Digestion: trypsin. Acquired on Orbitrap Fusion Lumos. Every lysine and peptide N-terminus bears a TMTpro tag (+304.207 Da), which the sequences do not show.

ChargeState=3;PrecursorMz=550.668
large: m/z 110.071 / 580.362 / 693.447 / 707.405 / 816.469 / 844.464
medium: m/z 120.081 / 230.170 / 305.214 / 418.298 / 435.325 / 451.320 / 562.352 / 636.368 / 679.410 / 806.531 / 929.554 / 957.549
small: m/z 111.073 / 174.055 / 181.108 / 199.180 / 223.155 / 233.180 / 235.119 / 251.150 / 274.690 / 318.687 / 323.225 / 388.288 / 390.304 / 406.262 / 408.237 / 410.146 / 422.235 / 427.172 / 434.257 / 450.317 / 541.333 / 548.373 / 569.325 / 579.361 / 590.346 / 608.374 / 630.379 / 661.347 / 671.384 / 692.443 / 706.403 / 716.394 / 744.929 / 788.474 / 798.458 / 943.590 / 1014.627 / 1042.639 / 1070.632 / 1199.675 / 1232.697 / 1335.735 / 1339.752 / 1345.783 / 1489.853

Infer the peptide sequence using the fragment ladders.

Precursor m/z 550.668 at 3+ works out to 1648.982 Da neutral mass.

y ions: C-terminus first, starting mass water plus a proton (19.018):
y1 451.320: +432.302 = K(+304.21)
y2 580.362: +129.042 = E
y3 693.447: +113.085 = L/I
y4 806.531: +113.084 = L/I
y5 943.590: +137.059 = H
y6 1014.627: +71.037 = A
y 1232.697: +218.070 = a gap consistent with A + M(+15.99), or M + S
How far from the last y ion to MH+? 417.29 = L/I with the terminal +304.21

b series, reading in from the N-terminus, initial value a proton (1.007):
b1 418.298: +417.291 = L/I with the terminal +304.21
b 636.368: +218.070 = a gap consistent with A + M(+15.99), or M + S
b 707.405: +71.037 = A
b 844.464: +137.059 = H
b 957.549: +113.085 = L/I
b 1070.632: +113.083 = L/I
b 1199.675: +129.043 = E
Final b -> MH+ less water: 432.30 = K(+304.21)

Putting the steps together: L{218.070}AHLLEK. This is not a full sequence. Read L as L or I.

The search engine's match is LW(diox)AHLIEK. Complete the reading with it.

218.070: W(diox), 218.069 by calculation
The peptide's calculated mass is 1648.980 Da.

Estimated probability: 90%
Marked peaks: 816.469: a4+ | 844.464: b4+ | 693.447: y3+ | 707.405: b3+ | 110.071: Imm-H | 580.362: y2+ | 451.320: y1+ | 636.368: b2+ | 806.531: y4+ | 957.549: b5+ | 929.554: a5+ | 679.410: a3+ | 305.214: whole tag | 418.298: b1+ | 562.352: y2-H2O+ | 1070.632: b6+ | 1199.675: b7+ | 943.590: y5+ | 251.150: int. HL | 608.374: a2+ | 1042.639: a6+ | 223.155: int. HL-CO | 111.073: Imm-H 13C | 390.304: a1+ | 1014.627: y6+ | 1232.697: y7+ | 427.172: int. W(diox)AH